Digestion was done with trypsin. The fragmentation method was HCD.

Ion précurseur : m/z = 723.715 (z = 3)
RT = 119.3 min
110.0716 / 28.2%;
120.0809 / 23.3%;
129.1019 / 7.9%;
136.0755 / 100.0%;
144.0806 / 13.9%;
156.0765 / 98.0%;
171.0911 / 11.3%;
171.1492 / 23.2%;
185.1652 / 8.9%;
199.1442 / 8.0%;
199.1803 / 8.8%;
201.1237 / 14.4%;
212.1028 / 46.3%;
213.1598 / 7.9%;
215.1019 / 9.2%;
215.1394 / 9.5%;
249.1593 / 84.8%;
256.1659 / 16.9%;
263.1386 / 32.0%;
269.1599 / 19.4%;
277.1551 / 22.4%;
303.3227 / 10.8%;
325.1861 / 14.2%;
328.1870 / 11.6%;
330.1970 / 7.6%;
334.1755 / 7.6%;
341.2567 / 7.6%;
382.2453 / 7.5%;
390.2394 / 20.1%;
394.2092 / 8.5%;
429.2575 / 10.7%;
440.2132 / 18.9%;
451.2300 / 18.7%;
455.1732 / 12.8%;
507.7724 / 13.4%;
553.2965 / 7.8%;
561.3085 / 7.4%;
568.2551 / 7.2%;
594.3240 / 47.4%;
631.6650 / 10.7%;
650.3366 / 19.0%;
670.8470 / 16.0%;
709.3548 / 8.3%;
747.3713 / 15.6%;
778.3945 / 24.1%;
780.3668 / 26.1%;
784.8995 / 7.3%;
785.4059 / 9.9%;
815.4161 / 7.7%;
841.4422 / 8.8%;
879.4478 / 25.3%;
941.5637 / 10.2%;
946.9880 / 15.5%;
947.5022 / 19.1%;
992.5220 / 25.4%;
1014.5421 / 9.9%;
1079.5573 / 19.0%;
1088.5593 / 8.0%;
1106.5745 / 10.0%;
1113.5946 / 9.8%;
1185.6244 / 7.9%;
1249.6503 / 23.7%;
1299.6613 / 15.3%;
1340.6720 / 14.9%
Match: YLPNIDLPHNLVADPDLLH
Posterior probability: 0.99
Alternatives: none
Mods: none; Molecular formula: C100H153N25O29; Calculated mass: 2168.1266 Da; Precursor neutral mass: 2168.123 Da; Termini: one end was not made by the enzyme
Assigned peaks:
110.0716 / 28.2% Imm-H;
120.0809 / 23.3% unassigned;
129.1019 / 7.9% unassigned;
136.0755 / 100.0% Imm-Y;
144.0806 / 13.9% unassigned;
156.0765 / 98.0% y1;
171.0911 / 11.3% unassigned;
171.1492 / 23.2% unassigned;
185.1652 / 8.9% internal LV-CO;
199.1442 / 8.0% unassigned;
199.1803 / 8.8% unassigned;
201.1237 / 14.4% unassigned;
212.1028 / 46.3% internal PN;
213.1598 / 7.9% internal LV;
215.1019 / 9.2% unassigned;
215.1394 / 9.5% unassigned;
249.1593 / 84.8% a2;
256.1659 / 16.9% unassigned;
263.1386 / 32.0% unassigned;
269.1599 / 19.4% y2;
277.1551 / 22.4% b2;
303.3227 / 10.8% unassigned;
325.1861 / 14.2% internal LPN;
328.1870 / 11.6% unassigned;
330.1970 / 7.6% unassigned;
334.1755 / 7.6% unassigned;
341.2567 / 7.6% unassigned;
382.2453 / 7.5% y3;
390.2394 / 20.1% unassigned;
394.2092 / 8.5% unassigned;
429.2575 / 10.7% unassigned;
440.2132 / 18.9% internal PNID;
451.2300 / 18.7% unassigned;
455.1732 / 12.8% unassigned;
507.7724 / 13.4% unassigned;
553.2965 / 7.8% internal PNIDL;
561.3085 / 7.4% internal PHNLV;
568.2551 / 7.2% unassigned;
594.3240 / 47.4% y5;
631.6650 / 10.7% y17 3+;
650.3366 / 19.0% unassigned;
670.8470 / 16.0% y12 2+;
709.3548 / 8.3% y6;
747.3713 / 15.6% unassigned;
778.3945 / 24.1% unassigned;
780.3668 / 26.1% unassigned;
784.8995 / 7.3% y14 2+;
785.4059 / 9.9% y14 2+ isotope;
815.4161 / 7.7% unassigned;
841.4422 / 8.8% y15 2+;
879.4478 / 25.3% y8;
941.5637 / 10.2% unassigned;
946.9880 / 15.5% y17 2+;
947.5022 / 19.1% unassigned;
992.5220 / 25.4% y9;
1014.5421 / 9.9% unassigned;
1079.5573 / 19.0% unassigned;
1088.5593 / 8.0% y10-H2O;
1106.5745 / 10.0% y10;
1113.5946 / 9.8% unassigned;
1185.6244 / 7.9% unassigned;
1249.6503 / 23.7% unassigned;
1299.6613 / 15.3% unassigned;
1340.6720 / 14.9% y12